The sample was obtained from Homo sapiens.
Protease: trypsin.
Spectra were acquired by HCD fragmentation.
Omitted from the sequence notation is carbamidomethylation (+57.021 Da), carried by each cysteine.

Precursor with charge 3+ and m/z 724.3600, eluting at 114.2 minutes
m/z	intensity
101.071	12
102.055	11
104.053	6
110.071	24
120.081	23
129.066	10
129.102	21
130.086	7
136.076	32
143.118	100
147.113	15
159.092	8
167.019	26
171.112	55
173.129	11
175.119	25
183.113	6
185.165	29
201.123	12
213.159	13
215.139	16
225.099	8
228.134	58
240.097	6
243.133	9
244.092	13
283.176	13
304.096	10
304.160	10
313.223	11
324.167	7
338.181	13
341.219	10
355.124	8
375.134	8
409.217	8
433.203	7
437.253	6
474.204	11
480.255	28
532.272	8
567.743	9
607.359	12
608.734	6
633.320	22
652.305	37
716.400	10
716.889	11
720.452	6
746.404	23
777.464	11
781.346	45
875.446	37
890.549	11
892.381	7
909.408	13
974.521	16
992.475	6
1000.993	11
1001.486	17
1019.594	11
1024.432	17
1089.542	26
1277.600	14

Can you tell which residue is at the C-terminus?
Arginine (R)

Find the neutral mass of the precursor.
Multiplying (m/z − 1.00728) by 3 gives a neutral mass of 2170.058 Da.

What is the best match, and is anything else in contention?
  AVGLISHVLEQN(deam)QEGDAAYR | 95%

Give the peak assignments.
101.071,immonium Q
102.055,immonium E
110.071,immonium H
136.076,immonium Y
143.118,a2
171.112,b2
173.129,internal IS-CO
175.119,y1
183.113,internal IS-H2O
185.165,internal VL-CO
201.123,internal IS
213.159,internal VL
215.139,internal LE-CO
225.099,internal SH
228.134,b3
243.133,internal LE
244.092,internal QN(deam)
313.223,a4
324.167,internal SHV
338.181,y2
341.219,b4
409.217,y3
437.253,internal ISHV
480.255,y4
567.743,y10-H2O^2
652.305,y6
777.464,b8
781.346,y7
890.549,b9
892.381,y8-NH3
909.408,y8
992.475,y18-NH3^2
1000.993,y18^2
1001.486,y18^2 iso1
1019.594,b10
1024.432,y9

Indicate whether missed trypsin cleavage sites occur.
No missed sites.

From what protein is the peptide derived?
Methylglutaconyl-CoA hydratase, mitochondrial (AUH, Q13825), residues 250 to 269.

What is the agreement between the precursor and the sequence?
The theoretical value, m/z 724.3624, yields a relative error of -3.4 ppm.

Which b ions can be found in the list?
b2, b3, b4, b8, b9 and b10.